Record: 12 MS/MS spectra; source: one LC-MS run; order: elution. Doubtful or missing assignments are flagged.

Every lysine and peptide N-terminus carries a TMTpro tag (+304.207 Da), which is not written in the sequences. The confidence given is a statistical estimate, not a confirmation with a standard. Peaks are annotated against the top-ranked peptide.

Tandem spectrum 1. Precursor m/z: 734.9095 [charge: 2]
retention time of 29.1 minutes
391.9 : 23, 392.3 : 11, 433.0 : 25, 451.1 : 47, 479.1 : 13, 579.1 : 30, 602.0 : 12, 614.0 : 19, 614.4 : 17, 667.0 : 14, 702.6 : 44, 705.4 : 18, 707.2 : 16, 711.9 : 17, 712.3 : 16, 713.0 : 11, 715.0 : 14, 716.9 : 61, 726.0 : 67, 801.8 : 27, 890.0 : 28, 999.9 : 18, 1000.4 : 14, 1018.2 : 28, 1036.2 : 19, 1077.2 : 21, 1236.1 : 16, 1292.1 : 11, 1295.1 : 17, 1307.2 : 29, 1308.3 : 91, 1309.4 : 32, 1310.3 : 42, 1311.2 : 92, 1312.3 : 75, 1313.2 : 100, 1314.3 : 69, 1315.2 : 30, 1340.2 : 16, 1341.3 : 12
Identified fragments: 614.0 [y_2 +YK], 715.0 [y_3 +T], 1077.2 [y_7], 391.9 [b_1 +S], 479.1 [b_2 +S], 667.0 [b_4 +ST], 1018.2 [b_7 +STY], 433.0 [y_1-H2O], 451.1 [y_1 or a_2], 726.0 [precursor-H2O++]
Interpretation: SSSTSTYK
Assignment confidence: 80%

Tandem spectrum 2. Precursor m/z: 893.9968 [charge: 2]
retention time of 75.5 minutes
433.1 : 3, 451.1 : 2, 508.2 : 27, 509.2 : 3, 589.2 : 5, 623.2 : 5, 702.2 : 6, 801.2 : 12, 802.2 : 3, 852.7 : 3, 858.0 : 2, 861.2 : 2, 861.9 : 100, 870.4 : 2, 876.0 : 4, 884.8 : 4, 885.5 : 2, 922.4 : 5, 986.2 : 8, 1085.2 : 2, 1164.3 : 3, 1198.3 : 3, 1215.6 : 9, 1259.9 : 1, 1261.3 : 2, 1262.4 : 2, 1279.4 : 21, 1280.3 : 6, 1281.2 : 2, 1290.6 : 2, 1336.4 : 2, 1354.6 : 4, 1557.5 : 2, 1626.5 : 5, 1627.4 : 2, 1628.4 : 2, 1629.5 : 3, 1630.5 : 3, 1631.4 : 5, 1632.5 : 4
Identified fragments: 451.1 [y_1 +K], 508.2 [y_2 +G], 623.2 [y_3 +N[+0.9840]], 986.2 [y_6 +SM[+15.9949]E], 1198.3 [y_8 +LV], 1354.6 [y_10 +GV], 589.2 [b_3 +QGV], 702.2 [b_4 +L], 801.2 [b_5 +V], 1164.3 [b_8 +SM[+15.9949]E], 1279.4 [b_9 +N[+0.9840]], 870.4 [b_6-H2O], 1261.3 [b_9-H2O], 884.8 [precursor-H2O++], 509.2 [y_2 isotope], 802.2 [b_5 isotope], 1280.3 [b_9 isotope]
Interpretation: QGVLVSM[+15.9949]EN[+0.9840]GK
Assignment confidence: 99%
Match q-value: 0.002

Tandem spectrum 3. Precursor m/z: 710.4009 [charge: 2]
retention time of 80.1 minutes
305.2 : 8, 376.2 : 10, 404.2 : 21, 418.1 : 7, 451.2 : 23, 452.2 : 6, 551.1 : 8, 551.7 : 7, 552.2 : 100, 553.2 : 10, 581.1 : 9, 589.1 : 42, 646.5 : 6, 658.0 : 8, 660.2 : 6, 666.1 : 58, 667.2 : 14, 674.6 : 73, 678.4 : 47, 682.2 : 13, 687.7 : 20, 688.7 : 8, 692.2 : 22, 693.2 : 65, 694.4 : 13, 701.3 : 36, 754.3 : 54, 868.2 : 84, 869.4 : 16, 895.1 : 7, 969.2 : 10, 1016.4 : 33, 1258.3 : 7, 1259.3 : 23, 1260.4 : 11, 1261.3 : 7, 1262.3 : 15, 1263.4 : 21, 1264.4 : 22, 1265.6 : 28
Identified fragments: 451.2 [y_1 +K], 552.2 [y_2 +T], 754.3 [y_4 +SN[+0.9840]], 1016.4 [y_6 +FD], 404.2 [b_1 +V], 551.1 [b_2 +F], 666.1 [b_3 +D], 868.2 [b_5 +SN[+0.9840]], 969.2 [b_6 +T], 376.2 [a_1], 701.3 [precursor-H2O++], 452.2 [y_1 isotope], 553.2 [y_2 isotope]
Interpretation: VFDSN[+0.9840]TK
Assignment confidence: 99%
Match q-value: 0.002

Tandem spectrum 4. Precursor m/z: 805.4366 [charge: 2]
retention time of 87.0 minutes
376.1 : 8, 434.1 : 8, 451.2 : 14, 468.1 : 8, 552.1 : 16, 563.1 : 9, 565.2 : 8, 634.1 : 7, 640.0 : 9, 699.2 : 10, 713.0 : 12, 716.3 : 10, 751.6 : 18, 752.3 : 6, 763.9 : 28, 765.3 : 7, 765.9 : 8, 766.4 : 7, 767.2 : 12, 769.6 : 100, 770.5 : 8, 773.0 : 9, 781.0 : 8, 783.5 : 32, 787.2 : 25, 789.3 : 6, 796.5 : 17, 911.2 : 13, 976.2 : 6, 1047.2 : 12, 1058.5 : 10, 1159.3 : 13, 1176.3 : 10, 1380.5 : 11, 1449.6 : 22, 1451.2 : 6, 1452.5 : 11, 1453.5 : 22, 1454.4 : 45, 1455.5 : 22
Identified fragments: 451.2 [y_1 +K], 552.1 [y_2 +T], 699.2 [y_3 +F], 976.2 [y_5 +YN], 1047.2 [y_6 +A], 1176.3 [y_7 +E], 563.1 [b_2 +EE], 634.1 [b_3 +A], 911.2 [b_5 +YN], 1058.5 [b_6 +F], 1159.3 [b_7 +T], 796.5 [precursor-H2O++]
Interpretation: EEAYNFTK
Assignment confidence: 99%
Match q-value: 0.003 | Termini: one end was not made by the enzyme

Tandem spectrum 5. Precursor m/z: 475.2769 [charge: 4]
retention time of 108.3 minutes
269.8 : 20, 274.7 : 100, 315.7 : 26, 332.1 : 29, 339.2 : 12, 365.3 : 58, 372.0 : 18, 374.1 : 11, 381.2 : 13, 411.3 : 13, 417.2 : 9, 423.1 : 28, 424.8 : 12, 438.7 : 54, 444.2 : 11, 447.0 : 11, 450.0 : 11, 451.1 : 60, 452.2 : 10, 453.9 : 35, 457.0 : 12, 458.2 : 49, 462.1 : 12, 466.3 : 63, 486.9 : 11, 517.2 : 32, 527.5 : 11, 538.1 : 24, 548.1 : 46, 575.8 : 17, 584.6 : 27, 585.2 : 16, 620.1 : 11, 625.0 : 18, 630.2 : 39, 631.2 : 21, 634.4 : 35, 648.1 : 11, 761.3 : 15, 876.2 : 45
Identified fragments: 451.1 [y_1 +K], 538.1 [y_2 +S], 584.6 [y_8++], 634.4 [y_9++ +V], 517.2 [b_2 +VI], 630.2 [b_3 +I], 458.2 [b_6++ +VDA], 452.2 [y_1 isotope], 631.2 [b_3 isotope]
Interpretation: VIIVDAQNDSSK with an M+1 precursor
Assignment confidence: 98%
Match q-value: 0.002

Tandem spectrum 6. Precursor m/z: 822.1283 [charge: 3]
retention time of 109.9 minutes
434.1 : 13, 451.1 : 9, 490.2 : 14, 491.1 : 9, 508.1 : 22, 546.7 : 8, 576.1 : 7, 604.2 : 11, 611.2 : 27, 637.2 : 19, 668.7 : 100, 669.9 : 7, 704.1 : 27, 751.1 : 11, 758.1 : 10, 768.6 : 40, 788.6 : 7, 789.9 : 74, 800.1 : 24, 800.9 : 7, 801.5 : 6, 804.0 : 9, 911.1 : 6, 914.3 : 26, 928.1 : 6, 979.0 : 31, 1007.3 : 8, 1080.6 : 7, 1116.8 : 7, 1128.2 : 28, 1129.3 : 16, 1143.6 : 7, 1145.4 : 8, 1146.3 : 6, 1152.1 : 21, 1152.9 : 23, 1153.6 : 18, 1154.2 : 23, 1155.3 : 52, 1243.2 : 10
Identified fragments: 451.1 [y_1 +K], 508.1 [y_2 +G], 637.2 [y_3 +E], 800.1 [y_4 +Y], 928.1 [y_5 +Q], 1128.2 [y_7 +AE], 1243.2 [y_8 +N[+0.9840]], 546.7 [b_4++], 611.2 [b_5++ +E], 668.7 [b_6++ +N[+0.9840]], 704.1 [b_7++ +A], 768.6 [b_8++ +E], 914.3 [b_10++ +QY], 979.0 [b_11++ +E], 1007.3 [b_12++ +G], 434.1 [y_1-NH3], 490.2 [b_3++ or y_2-H2O], 1129.3 [y_7 isotope]
Interpretation: KLELEN[+0.9840]AEQYEGK
Assignment confidence: 90%
Runners-up: KLELENAEQ[+0.9840]YEGK (prob. 5%)
Localization is not certain.
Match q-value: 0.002

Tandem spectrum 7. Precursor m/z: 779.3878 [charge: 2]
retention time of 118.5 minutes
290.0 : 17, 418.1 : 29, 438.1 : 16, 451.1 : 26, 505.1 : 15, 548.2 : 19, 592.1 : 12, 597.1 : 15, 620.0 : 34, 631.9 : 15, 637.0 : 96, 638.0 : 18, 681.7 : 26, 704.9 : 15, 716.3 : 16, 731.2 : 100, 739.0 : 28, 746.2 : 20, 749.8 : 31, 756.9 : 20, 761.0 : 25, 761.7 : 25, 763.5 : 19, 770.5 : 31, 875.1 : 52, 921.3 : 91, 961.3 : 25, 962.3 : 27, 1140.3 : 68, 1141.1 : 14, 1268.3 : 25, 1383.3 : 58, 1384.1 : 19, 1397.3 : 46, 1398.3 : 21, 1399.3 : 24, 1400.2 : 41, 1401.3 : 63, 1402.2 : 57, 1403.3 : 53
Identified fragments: 290.0 [y_2 +DR], 637.0 [y_4 +W[+31.9898]E], 1140.3 [y_9], 418.1 [b_1 +L], 505.1 [b_2 +S], 592.1 [b_3 +S], 921.3 [b_6 +ITD], 1268.3 [b_8 +W[+31.9898]E], 620.0 [y_4-NH3], 770.5 [precursor-H2O++], 638.0 [y_4 isotope], 1141.1 [y_9 isotope]
Interpretation: LSSITDW[+31.9898]EDR
Assignment confidence: 85%
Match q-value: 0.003

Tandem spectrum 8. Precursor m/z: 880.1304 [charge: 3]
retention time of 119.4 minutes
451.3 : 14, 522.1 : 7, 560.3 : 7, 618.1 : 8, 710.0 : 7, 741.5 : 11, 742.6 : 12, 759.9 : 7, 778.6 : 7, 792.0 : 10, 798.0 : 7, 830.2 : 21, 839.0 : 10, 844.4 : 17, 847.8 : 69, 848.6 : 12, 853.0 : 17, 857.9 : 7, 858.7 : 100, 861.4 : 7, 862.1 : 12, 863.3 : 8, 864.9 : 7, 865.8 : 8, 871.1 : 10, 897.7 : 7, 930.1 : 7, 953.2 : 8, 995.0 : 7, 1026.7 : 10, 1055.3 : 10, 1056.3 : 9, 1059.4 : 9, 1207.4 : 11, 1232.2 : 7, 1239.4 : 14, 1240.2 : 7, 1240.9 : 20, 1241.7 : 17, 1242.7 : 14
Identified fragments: 451.3 [y_1 +K], 522.1 [y_2 +A], 1055.3 [y_6], 759.9 [y_10++], 618.1 [b_3 +AEL], 844.4 [b_5 +PE], 742.6 [b_11++], 792.0 [b_12++ +V], 865.8 [b_13++ +F], 930.1 [b_14++ +E]
Interpretation: AELPEGM[+15.9949]AVHQVFEEQAK with an M+1 precursor
Assignment confidence: 98%
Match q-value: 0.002

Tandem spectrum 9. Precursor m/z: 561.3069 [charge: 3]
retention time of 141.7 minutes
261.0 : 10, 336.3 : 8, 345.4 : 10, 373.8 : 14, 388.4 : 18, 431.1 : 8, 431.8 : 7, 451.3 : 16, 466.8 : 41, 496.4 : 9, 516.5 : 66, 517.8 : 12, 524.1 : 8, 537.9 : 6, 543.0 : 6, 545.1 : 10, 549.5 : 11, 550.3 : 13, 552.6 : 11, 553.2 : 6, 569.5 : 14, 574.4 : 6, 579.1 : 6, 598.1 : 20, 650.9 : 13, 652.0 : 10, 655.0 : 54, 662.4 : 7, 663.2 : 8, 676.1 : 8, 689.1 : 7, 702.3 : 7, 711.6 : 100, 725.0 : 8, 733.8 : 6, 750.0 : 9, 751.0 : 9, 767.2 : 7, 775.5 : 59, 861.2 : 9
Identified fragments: 261.0 [y_2 +QN], 373.8 [y_3 +I], 650.9 [y_5 +NY], 750.0 [y_6 +V], 689.1 [b_4], 861.2 [b_6 +GD], 431.1 [b_6++], 466.8 [b_7++ +A], 516.5 [b_8++ +V], 655.0 [b_10++ +NY], 711.6 [b_11++ +I], 775.5 [b_12++ +Q], 702.3 [b_11-H2O++]
Interpretation: IATVGDAVNYIQN
Assignment confidence: 90%
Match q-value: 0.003 | Termini: one end was not made by the enzyme

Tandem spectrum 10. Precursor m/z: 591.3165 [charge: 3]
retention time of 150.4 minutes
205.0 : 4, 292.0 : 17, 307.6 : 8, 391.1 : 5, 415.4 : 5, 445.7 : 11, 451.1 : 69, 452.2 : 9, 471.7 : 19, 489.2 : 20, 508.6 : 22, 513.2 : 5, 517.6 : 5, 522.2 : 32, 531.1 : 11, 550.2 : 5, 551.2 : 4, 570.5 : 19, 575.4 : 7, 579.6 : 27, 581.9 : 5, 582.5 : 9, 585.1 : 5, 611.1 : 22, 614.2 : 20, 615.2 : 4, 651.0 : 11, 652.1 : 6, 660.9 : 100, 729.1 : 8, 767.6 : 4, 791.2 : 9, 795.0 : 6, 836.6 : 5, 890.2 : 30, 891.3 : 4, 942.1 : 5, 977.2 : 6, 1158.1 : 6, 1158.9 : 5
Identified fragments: 451.1 [y_1 +K], 614.2 [y_2 +Y], 307.6 [y_2++], 729.1 [y_3 +D], 415.4 [y_4++ +T], 977.2 [y_5 +F], 489.2 [y_5++], 611.1 [y_7++ +ED], 795.0 [b_4], 942.1 [b_5 +F], 471.7 [b_5++], 522.2 [b_6++ +T], 1158.1 [b_7 +D], 579.6 [b_7++], 513.2 [b_6-H2O++], 570.5 [b_7-H2O++], 660.9 [y_8++ or b_8++], 585.1 [precursor-H2O+++], 452.2 [y_1 isotope], 615.2 [y_2 isotope]
Interpretation: FVEDFTDYK
Assignment confidence: 99%
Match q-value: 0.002 | Termini: one end was not made by the enzyme

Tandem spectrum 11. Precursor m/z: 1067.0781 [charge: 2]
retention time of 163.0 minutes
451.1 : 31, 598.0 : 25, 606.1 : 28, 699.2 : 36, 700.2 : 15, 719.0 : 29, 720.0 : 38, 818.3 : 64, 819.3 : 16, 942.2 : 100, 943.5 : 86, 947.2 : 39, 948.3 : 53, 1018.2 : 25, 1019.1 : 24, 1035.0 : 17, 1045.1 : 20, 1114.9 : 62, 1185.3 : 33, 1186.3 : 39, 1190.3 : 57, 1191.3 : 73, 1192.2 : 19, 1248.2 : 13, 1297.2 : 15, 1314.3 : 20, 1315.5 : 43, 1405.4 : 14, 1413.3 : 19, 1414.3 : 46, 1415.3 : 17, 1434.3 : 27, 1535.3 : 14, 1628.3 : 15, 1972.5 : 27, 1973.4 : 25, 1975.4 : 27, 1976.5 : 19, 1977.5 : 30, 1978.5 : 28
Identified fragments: 451.1 [y_1 +K], 598.0 [y_2 +F], 699.2 [y_3 +T], 942.2 [y_5 +GW], 1185.3 [y_8 +AGD], 1314.3 [y_9 +E], 1413.3 [y_10 +V], 606.1 [b_3 +AET], 719.0 [b_4 +I], 818.3 [b_5 +V], 947.2 [b_6 +E], 1018.2 [b_7 +A], 1190.3 [b_9 +GD], 1297.2 [y_9-NH3], 1405.4 [a_11], 700.2 [y_3 isotope], 819.3 [b_5 isotope]
Interpretation: AETIVEAGDGWTFK with an M+1 precursor
Assignment confidence: 99%
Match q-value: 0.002

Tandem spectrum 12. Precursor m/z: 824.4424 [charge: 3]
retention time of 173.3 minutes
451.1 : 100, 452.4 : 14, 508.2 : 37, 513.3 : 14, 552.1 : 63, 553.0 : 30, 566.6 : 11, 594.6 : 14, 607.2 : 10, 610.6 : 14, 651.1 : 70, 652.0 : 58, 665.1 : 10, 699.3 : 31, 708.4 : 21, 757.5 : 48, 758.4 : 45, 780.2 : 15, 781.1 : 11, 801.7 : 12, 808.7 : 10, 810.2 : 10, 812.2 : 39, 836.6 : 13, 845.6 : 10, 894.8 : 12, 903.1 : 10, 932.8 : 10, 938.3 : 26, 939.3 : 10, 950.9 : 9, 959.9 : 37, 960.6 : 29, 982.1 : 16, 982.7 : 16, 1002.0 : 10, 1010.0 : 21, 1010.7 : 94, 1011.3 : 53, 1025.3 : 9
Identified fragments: 451.1 [y_1 +K], 552.1 [y_2 +T], 780.2 [y_4 +DL], 938.3 [y_6 +SA], 1025.3 [b_6], 810.2 [b_12++], 845.6 [b_13++ +A], 959.9 [b_15++ +DL], 1010.7 [b_16++ +T], 708.4 [b_10-H2O++], 950.9 [b_15-H2O++], 553.0 [y_2 isotope], 939.3 [y_6 isotope]
Interpretation: SYLDELYGTSVSADLTK with an M+1 precursor
Assignment confidence: 85%
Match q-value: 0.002

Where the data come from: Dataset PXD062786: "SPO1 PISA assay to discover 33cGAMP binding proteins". Taxon: Bacillus phage SPO1. Infected lysate plus ligand (200 µM) heated 48–58 °C; soluble fraction reduced, alkylated, precipitated, trypsin/LysC digested, TMTpro 16-plex labelled, pooled, high-pH fractionated (6); Orbitrap Eclipse with FAIMS, 180-min nanoLC, SPS-MS3 quantification. Sample conditions: material: phage-infected cell lysate; extract: soluble protein after heat treatment (PISA); multiplexed conditions: buffer control, 3′3′-cGAMP 200 µM, 3′3′-cGG 200 µM; heat gradient 48–58 °C. Peptides were generated by digestion with trypsin. MS/MS on Orbitrap Eclipse, fragmentation by CID. Low-resolution MS/MS; allow 0.5 m/z on fragment masses.